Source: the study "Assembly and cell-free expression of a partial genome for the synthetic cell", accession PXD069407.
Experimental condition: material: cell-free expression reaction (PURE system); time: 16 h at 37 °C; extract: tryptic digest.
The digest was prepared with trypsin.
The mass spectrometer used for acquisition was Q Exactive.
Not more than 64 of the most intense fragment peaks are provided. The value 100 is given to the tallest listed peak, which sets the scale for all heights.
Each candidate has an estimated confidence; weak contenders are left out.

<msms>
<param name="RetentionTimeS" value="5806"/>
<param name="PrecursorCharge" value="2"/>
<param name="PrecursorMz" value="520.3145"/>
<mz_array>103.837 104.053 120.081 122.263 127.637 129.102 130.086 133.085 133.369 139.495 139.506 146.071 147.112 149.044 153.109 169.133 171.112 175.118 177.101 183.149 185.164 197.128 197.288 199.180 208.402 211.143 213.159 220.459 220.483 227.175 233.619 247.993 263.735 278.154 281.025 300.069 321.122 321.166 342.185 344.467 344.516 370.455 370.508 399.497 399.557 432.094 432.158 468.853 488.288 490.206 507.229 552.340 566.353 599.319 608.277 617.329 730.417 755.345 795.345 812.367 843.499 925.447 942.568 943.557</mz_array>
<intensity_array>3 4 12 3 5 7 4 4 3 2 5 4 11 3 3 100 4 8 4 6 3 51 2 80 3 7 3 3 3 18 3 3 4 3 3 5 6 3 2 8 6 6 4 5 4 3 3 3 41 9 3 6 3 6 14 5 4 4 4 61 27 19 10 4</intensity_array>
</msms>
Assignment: PVLLEPIMK
Estimated confidence: high, 99%
Mods: none
Formula: C49H86N10O12S
Monoisotopic mass: 1038.6147 Da
Mass error: -0.3 ppm
Backbone bonds with an ion: 7 of 8
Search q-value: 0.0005
What each peak is: 104.053 is immonium M | 129.102 is y1-H2O | 130.086 is y1-NH3 | 147.112 is y1 | 169.133 is a2 | 183.149 is int(PI-CO) | 185.164 is int(VL-CO) | 197.128 is b2 | 199.180 is int(LL-CO) | 211.143 is int(PI) | 213.159 is int(VL) | 227.175 is int(LL) | 278.154 is y2 | 342.185 is int(PIM) | 488.288 is y4 | 552.340 is b5 | 599.319 is y5-H2O | 617.329 is y5 | 730.417 is y6 | 843.499 is y7 | 942.568 is y8